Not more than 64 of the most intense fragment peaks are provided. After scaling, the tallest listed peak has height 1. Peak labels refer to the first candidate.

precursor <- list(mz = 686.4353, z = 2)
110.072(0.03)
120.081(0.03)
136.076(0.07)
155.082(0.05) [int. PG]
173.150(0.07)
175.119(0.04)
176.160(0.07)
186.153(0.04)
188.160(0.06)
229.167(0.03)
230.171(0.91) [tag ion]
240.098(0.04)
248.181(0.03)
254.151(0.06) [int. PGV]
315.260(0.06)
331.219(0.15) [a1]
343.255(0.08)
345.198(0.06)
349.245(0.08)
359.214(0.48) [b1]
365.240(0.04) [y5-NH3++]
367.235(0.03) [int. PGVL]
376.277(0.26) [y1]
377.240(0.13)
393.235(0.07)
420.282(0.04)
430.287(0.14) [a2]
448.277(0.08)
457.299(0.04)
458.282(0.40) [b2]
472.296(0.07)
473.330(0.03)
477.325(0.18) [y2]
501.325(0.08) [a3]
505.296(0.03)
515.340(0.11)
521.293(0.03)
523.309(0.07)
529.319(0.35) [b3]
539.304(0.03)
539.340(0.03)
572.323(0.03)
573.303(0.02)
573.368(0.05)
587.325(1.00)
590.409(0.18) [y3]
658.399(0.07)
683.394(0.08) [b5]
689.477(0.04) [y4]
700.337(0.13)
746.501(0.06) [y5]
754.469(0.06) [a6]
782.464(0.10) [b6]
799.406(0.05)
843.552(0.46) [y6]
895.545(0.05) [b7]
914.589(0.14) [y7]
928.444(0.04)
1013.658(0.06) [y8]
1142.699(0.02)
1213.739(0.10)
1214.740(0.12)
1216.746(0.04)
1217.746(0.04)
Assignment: [TMT6plex]-EVAPGVLTK[TMT6plex] - 99%
Modified residues: a TMT 6/10/11-plex tag on the N-terminus and a TMT 6/10/11-plex tag on K9 | Molecular formula: C57[13C]8H112N12[15N]2O17 | Monoisotopic mass: 1370.8539 Da | Precursor mass error: +1.6 ppm | Share of listed intensity explained: 57% | Bonds covered: 8 of 8 | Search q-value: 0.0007 | Source protein: Citrate synthase, mitochondrial (CIT1, P00890) | Residues: 393-401 | Species: Saccharomyces cerevisiae | Order not shown by the fragments: none

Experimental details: The sample originates from Saccharomyces cerevisiae. Conditions of this sample: strain: BY4743 (diploid); material: isolated nuclei. Cleavage enzyme: trypsin. Instrument: Q Exactive.